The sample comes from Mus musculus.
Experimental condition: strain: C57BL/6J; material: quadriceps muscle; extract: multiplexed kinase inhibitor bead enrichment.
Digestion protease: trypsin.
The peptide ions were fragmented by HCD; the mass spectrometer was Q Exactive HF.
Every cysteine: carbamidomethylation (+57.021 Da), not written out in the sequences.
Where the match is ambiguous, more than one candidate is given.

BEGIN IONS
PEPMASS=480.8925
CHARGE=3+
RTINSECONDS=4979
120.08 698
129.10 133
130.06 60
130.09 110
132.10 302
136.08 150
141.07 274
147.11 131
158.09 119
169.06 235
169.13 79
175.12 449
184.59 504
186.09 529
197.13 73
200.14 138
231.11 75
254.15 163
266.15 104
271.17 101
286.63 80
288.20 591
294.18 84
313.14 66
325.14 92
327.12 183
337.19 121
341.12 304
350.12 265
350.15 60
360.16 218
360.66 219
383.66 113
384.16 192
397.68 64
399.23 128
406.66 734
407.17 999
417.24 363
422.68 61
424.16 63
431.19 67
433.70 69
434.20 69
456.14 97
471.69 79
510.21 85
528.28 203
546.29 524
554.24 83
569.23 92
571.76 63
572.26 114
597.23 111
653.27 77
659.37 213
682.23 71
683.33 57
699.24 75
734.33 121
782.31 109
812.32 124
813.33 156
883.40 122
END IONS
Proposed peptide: ANLMQAEIEELR, carrying an aluminium ion in place of three protons (+23.958 Da) at an undetermined site (confidence 90%)
Protein's organism: Mus musculus | Neutral mass: 1439.656 Da
What each peak is: 175.12 = y(1), 288.20 = y(2), 417.24 = y(3), 546.29 = y(4), 659.37 = y(5), 883.40 = y(7), 571.76 = y(9)^2, 186.09 = b(2), 782.31 = b(7), 399.23 = y(3)-H2O, 528.28 = y(4)-H2O, 397.68 = y(6)-H2O^2, 169.06 = b(2)-NH3, 158.09 = a(2), 271.17 = a(3)